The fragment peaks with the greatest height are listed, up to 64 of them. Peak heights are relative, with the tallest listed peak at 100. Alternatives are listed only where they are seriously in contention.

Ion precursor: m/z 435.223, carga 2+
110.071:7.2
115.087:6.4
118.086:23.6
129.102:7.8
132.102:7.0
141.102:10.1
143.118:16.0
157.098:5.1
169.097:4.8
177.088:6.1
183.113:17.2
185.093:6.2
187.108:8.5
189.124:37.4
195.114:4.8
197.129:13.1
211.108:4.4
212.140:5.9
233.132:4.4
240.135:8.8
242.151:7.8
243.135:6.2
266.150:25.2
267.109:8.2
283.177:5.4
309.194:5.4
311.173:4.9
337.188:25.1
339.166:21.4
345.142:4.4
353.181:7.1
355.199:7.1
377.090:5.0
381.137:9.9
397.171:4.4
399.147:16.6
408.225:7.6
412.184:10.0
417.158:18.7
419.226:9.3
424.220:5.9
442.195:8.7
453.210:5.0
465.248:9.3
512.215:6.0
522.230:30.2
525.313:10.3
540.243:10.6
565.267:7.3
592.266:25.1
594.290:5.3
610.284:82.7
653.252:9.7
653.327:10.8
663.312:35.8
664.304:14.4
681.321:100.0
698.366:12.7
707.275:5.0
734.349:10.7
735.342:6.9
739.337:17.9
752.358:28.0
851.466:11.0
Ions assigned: 118.086 = y1; 189.124 = y2; 345.142 = b3; 442.195 = b4; 610.284 = b6; 681.321 = b7; 752.358 = b8; 242.151 = y3-H2O; 663.312 = b7-H2O; 734.349 = b8-H2O; 653.327 = a7; 141.102 = PA-CO internal; 157.098 = SP-CO internal; 169.097 = PA internal; 185.093 = SP internal; 195.114 = PP internal; 240.135 = PAA internal; 266.150 = PPA internal; 311.173 = PAAA internal; 337.188 = PPAA internal; 353.181 = SPPA internal; 408.225 = PPAAA internal
Putative peptide: QESPPAAAV
Reliability: 99%
Other candidates: n/a
Modifications: none
Formula: C37H60N10O14
Theoretical neutral mass: 868.4290 Da
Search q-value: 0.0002

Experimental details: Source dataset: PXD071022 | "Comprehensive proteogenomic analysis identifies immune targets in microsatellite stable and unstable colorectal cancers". Material from Homo sapiens was analysed. Sample details: material: primary tumor tissue (large intestine); clinical group: mucinous adenocarcinoma; extract: HLA class I peptides (W6/32 immunoprecipitation). Sample preparation did not include digestion with a protease. The measurements were made on Orbitrap Ascend.